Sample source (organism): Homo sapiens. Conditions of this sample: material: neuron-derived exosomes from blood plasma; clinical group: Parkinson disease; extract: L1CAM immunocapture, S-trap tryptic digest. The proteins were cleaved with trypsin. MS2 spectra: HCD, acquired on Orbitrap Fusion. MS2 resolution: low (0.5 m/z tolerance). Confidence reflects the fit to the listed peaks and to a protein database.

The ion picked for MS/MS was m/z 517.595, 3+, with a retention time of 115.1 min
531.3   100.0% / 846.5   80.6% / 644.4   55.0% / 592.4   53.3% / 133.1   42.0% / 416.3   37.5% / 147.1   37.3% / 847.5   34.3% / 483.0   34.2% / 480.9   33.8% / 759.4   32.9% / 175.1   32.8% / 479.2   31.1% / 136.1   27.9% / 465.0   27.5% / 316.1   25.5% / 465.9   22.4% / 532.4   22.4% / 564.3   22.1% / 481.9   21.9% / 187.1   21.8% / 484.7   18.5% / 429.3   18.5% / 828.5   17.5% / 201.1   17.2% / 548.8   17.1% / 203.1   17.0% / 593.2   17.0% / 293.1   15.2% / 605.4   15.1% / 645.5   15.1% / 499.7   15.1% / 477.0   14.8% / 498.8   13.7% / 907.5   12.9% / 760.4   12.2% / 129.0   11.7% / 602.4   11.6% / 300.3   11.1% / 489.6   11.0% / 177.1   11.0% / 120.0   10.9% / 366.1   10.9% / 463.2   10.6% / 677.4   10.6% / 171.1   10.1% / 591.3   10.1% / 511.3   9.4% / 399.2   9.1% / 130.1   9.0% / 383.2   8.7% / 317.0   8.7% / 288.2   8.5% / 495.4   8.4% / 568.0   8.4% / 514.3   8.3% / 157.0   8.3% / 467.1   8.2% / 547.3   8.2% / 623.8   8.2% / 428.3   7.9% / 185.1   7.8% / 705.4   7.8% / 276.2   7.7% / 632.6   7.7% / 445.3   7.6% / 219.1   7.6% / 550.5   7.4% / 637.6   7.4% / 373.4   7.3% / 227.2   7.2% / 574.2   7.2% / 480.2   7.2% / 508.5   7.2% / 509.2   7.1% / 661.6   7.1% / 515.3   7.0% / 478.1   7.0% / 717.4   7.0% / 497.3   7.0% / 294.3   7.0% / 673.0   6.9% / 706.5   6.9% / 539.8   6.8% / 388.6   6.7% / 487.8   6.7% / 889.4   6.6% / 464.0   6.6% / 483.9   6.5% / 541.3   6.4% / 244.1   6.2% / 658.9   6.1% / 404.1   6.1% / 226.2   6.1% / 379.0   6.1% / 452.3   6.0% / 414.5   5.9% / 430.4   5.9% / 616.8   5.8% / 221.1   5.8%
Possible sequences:
1. IGEEYISDLDQLR (0.99)
Monoisotopic mass: 1549.7624 Da | Explained intensity: 41% | Backbone bonds with an ion: 11 of 12 | Organism: Oryctolagus cuniculus | Measured neutral mass: 1549.763 Da
Ion assignments: 136.1 [immonium Y] | 171.1 [b2+] | 175.1 [y1+] | 288.2 [y2+] | 300.3 [b3+] | 416.3 [y3+] | 429.3 [b4+] | 430.4 [b4+ isotope] | 514.3 [y4-NH3+] | 531.3 [y4+] | 532.4 [y4+ isotope] | 564.3 [a5+] | 574.2 [b5-H2O+] | 592.4 [b5+] | 593.2 [b5+ isotope] | 644.4 [y5+] | 645.5 [y5+ isotope] | 705.4 [b6+] | 759.4 [y6+] | 760.4 [y6+ isotope] | 846.5 [y7+] | 847.5 [y7+ isotope] | 907.5 [b8+]